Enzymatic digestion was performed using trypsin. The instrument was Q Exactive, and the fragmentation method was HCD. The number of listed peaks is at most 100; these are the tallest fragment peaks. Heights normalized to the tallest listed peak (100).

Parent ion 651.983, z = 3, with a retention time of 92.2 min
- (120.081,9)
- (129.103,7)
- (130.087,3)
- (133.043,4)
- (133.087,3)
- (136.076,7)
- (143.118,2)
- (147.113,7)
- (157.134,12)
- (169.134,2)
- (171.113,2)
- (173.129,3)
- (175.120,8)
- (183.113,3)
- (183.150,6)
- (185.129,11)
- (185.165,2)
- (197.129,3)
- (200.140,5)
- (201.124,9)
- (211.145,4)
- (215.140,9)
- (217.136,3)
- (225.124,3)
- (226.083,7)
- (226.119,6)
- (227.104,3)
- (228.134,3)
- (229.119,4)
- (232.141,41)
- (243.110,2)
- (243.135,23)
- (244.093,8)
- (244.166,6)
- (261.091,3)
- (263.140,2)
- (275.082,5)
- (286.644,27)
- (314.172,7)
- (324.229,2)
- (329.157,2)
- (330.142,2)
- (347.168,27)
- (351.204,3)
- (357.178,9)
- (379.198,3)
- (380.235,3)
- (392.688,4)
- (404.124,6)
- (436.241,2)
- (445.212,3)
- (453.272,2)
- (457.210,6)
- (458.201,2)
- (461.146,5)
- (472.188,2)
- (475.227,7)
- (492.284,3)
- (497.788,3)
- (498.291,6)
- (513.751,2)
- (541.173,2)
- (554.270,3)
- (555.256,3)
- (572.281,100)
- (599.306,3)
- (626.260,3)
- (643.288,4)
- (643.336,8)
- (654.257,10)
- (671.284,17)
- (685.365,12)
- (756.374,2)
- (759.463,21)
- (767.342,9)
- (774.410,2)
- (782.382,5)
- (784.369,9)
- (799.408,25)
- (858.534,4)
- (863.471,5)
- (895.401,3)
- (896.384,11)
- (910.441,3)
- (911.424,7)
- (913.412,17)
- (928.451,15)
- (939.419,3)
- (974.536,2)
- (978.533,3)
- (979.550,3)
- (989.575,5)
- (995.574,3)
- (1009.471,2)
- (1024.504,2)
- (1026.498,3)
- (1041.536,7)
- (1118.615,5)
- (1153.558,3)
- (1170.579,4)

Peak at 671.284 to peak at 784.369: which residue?
A gap of 113.085 fits leucine or isoleucine (L/I), residue mass 113.084.

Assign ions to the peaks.
175.120 (y1), 232.141 (y2), 347.168 (y3), 475.227 (y4), 572.281 (y5), 286.644 (y5(2+)), 685.365 (y6), 799.408 (y7), 928.451 (y8), 1041.536 (y9), 1170.579 (y10), 275.082 (b2), 404.124 (b3), 461.146 (b4), 671.284 (b6), 784.369 (b7), 913.412 (b8), 1026.498 (b9), 329.157 (y3-H2O), 330.142 (y3-NH3), 458.201 (y4-NH3), 555.256 (y5-NH3), 782.382 (y7-NH3), 910.441 (y8-H2O), 911.424 (y8-NH3), 1024.504 (y9-NH3), 1153.558 (y10-NH3), 541.173 (b5-NH3), 654.257 (b6-NH3), 767.342 (b7-NH3), 895.401 (b8-H2O), 896.384 (b8-NH3), 1009.471 (b9-NH3), 133.043 (a1), 643.288 (a6), 756.374 (a7), 183.150 (int(PI-CO)), 200.140 (int(NL-CO)), 211.145 (int(PI)), 215.140 (int(LE-CO)), 225.124 (int(LE-H2O)), 226.083 (int(NE-H2O)), 226.119 (int(PQ)), 228.134 (int(NL)), 243.135 (int(LE)), 244.093 (int(NE)), 324.229 (int(PIL)), 357.178 (int(LEN)), 453.272 (int(PILE))

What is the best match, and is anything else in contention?
  C(cam)NEGPILELENLPQN(deam)GR (confidence 0.99)

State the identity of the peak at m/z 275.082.
Peak at m/z 275.082, assigned b2: the first 2 residues (CN), charge 1+.

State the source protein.
Urokinase plasminogen activator surface receptor (PLAUR, Q03405), residues 198 to 214.

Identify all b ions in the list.
b2, b3, b4, b6, b7, b8 and b9.